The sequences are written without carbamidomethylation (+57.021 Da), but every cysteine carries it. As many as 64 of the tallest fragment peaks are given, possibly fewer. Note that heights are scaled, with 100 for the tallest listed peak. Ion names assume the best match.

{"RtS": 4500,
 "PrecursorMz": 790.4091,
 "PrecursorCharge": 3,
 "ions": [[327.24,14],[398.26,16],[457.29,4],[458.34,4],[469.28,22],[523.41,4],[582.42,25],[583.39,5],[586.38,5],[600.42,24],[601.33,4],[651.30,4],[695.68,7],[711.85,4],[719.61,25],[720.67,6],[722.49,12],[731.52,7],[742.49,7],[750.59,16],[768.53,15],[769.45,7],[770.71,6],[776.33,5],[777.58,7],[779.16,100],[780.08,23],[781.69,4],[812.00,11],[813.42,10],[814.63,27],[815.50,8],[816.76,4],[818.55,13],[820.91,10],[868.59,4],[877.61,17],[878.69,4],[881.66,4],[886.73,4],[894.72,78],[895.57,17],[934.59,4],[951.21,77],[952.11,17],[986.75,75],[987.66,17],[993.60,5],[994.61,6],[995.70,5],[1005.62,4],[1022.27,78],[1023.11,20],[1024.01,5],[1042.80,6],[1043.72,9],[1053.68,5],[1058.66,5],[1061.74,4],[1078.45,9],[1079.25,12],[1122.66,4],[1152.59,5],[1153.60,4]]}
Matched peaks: 651.30 [y12++], 750.59 [y14++ +PT], 779.16 [y15++ +G], 814.63 [y16++ +A], 894.72 [y17++ +C], 951.21 [y18++ +I], 986.75 [y19++ +A], 1022.27 [y20++ +A], 1078.45 [y21++ +I], 327.24 [b3 +[+43.0058]-GLI], 398.26 [b4 +A], 469.28 [b5 +A], 582.42 [b6 +I], 742.49 [b7 +C], 813.42 [b8 +A], 583.39 [b6 iso1]
Peptide matches:
1. [+43.0058]-GLIAAICAGPTALLAHEVGFGCK - 0.40
2. other - 0.60

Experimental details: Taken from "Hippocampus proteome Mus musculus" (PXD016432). Species: Mus musculus. Digestion of the proteins employed trypsin. MS/MS on Orbitrap Fusion ETD, fragmentation by CID. Expect fragment mass errors of up to 0.5 m/z.